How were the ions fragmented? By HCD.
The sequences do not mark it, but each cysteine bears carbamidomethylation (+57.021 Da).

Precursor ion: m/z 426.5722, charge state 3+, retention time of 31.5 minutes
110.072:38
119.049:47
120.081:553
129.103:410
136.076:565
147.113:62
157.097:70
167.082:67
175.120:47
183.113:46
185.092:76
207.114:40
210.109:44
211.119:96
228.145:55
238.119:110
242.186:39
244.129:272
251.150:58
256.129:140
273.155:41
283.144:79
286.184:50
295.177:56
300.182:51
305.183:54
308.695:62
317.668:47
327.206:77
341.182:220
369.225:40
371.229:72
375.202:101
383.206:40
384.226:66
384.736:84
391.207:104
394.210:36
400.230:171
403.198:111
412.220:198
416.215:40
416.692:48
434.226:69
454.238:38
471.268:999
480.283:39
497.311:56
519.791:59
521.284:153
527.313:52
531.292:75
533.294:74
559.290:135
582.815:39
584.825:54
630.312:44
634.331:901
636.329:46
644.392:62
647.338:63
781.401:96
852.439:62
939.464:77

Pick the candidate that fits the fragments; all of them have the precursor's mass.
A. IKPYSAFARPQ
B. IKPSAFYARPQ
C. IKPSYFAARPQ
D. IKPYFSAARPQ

Answer: B
Match counts for b and y ions: 6 for A, 12 for B, 7 for C and 6 for D.

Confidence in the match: confident
Peaks accounted for: {"120.081": "F immonium", "136.076": "Y immonium", "157.097": "int. PS-28", "167.082": "int. PS-18", "185.092": "int. PS", "228.145": "int. AR", "238.119": "int. PSA-18", "242.186": "b2", "244.129": "y2", "256.129": "int. PSA", "317.668": "y5^2", "383.206": "y3-17", "384.226": "int. KPSA", "391.207": "y6^2", "400.230": "y3", "403.198": "int. PSAF", "454.238": "y4-17", "471.268": "y4", "480.283": "b5-17", "497.311": "b5", "582.815": "y10^2", "634.331": "y5", "781.401": "y6", "852.439": "y7", "939.464": "y8"}